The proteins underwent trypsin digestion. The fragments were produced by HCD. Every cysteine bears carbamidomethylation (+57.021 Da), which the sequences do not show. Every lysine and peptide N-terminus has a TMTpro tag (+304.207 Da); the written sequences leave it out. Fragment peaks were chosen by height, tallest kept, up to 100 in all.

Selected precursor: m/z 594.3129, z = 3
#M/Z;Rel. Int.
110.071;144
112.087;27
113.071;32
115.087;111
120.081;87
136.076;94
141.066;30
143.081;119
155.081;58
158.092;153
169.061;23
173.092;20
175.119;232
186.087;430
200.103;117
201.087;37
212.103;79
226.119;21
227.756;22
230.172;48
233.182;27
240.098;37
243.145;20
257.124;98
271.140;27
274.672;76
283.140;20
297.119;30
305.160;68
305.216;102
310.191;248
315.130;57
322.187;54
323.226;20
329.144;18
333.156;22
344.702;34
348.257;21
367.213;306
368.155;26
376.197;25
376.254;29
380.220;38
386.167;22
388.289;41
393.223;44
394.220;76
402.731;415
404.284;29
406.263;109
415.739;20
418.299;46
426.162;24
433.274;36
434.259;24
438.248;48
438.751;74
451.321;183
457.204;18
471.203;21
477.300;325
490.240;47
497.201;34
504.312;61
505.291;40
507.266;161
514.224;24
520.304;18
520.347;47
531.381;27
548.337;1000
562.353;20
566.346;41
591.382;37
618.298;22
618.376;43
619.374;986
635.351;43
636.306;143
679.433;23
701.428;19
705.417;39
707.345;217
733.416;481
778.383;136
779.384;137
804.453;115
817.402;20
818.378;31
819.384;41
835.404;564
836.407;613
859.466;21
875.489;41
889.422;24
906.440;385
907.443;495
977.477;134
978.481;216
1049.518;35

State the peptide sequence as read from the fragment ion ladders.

The precursor at m/z 594.3129, charge 3+, has a neutral mass of 1779.917 Da.

y series read C-terminus first; origin at water plus a proton (19.018):
y1 175.119: +156.101 = R
y2 322.187: +147.068 = F
y3 393.223: +71.036 = A
y4 507.266: +114.043 = N
y5 636.306: +129.040 = E
y6 707.345: +71.039 = A
y7 778.383: +71.038 = A
y8 835.404: +57.021 = G
y9 906.440: +71.036 = A
y10 977.477: +71.037 = A
Taking the last y ion from MH+ leaves 803.45 = a stretch that the mass alone does not identify

Take a proton (1.007) as the start and read the b series from the N-terminus:
b1 406.263: +405.256 = T with the terminal +304.21
b2 477.300: +71.037 = A
b3 548.337: +71.037 = A
b4 619.374: +71.037 = A
b5 733.416: +114.042 = N
b6 804.453: +71.037 = A
b7 875.489: +71.036 = A

The matched peptide is TAAANAAAGAAENAFR, calculated mass 1779.919 Da.

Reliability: 99%
Fragment matches:
* 112.087 = imm R-NH3
* 115.087 = int(AA-CO)
* 120.081 = imm F
* 143.081 = int(AA)
* 158.092 = y1-NH3
* 173.092 = int(AE-CO)
* 175.119 = y1
* 186.087 = int(AN)
* 200.103 = int(AAG)
* 201.087 = int(AE)
* 257.124 = int(AAN)
* 271.140 = int(AAAG)
* 297.119 = int(AEN-H2O)
* 305.160 = y2-NH3
* 305.216 = intact tag
* 315.130 = int(AEN)
* 322.187 = y2
* 329.144 = int(GAAE)
* 333.156 = int(NAF)
* 376.197 = y3-NH3
* 386.167 = int(AAEN)
* 393.223 = y3
* 406.263 = b1
* 477.300 = b2
* 490.240 = y4-NH3
* 507.266 = y4
* 548.337 = b3
* 618.298 = y5-H2O
* 619.374 = b4
* 636.306 = y5
* 705.417 = a5
* 707.345 = y6
* 733.416 = b5
* 778.383 = y7
* 779.384 = y7 M+1
* 804.453 = b6
* 818.378 = y8-NH3
* 835.404 = y8
* 875.489 = b7
* 889.422 = y9-NH3
* 906.440 = y9
* 977.477 = y10